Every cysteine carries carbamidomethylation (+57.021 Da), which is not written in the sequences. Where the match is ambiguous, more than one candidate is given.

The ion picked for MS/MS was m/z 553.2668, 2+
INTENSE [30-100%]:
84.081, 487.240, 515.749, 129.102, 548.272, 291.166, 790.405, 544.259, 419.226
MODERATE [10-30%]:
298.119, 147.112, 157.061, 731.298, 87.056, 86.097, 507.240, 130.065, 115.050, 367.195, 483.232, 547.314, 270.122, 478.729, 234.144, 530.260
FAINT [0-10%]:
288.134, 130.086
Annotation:
* 147.11 = y1
* 234.14 = y2
* 291.17 = y3
* 419.23 = y4
* 548.27 = y5
* 790.41 = y6
* 129.10 = y1-H2O
* 130.09 = y1-NH3
* 530.26 = y5-H2O
* 298.12 = b2-H2O
* 288.13 = a2
* 544.26 = p-H2O^2
* 84.08 = imm K-NH3
Candidate sequences:
  EWK(+114.04)EQGSK (confident)
Mods: a diglycine remnant of ubiquitin on K3 | Monoisotopic mass: 1104.5200 Da | Precursor mass error: -0.8 ppm | Matched intensity: 60% | Bond coverage: 6 of 7 | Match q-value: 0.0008 | Protein match: Delta(24)-sterol reductase (Dhcr24, Q8VCH6) | Location: 80-87

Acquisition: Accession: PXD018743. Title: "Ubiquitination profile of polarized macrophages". The sample comes from Mus musculus. The sample: material: macrophages; treatment: lipopolysaccharide; extract: K-ε-GG ubiquitin remnant peptide enrichment. Digestion of the proteins employed trypsin. Run on Q Exactive, fragmented with HCD.